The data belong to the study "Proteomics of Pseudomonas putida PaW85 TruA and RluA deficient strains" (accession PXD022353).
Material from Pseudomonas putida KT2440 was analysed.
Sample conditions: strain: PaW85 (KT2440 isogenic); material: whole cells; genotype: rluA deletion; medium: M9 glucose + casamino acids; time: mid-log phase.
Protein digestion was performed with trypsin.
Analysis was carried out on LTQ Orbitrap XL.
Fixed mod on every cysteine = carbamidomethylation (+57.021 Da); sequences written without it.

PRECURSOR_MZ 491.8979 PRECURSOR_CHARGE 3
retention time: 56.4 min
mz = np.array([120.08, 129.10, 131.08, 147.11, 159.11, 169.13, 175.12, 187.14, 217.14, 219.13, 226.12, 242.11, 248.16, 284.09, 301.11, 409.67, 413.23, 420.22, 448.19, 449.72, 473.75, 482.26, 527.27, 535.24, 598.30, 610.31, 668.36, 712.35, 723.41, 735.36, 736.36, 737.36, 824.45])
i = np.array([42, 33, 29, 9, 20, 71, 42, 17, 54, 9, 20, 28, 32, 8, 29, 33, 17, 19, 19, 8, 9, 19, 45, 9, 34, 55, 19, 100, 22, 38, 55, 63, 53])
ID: QGDQFSVNANTHR (99%)
Modifications: none | Formula: C60H92N22O22 | Explained intensity: 31% | Protein match: Flagellar hook-associated protein FlgL (flgL, Q88ES3) | Location: 390-402 | Organism: Pseudomonas putida | Observed mass: 1472.672 Da | Residues the ladder does not order: Q1-D3, Q4-F5, S6-V7, T11-H12
Matched peaks: {"120.08": "imm(F)", "175.12": "y(1)", "284.09": "b(3)-NH3", "301.11": "b(3)", "413.23": "y(3)", "449.72": "y(8)++", "527.27": "y(4)", "598.30": "y(5)", "712.35": "y(6)"}